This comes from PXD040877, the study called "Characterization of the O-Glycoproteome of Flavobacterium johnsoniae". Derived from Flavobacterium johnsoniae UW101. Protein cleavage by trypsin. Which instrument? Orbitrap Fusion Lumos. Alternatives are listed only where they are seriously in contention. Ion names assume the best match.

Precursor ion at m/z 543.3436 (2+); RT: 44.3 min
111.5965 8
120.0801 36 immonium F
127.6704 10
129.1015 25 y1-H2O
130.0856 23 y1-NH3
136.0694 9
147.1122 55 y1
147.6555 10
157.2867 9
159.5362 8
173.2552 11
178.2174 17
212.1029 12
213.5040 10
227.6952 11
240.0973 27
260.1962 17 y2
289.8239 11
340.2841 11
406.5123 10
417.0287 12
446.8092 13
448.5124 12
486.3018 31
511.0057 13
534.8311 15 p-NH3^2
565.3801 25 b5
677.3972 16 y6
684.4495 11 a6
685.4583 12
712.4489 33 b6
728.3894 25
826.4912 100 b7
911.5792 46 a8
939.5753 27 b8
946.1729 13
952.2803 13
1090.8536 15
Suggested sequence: (+26.02)-RIIVGFNIK, medium, 80%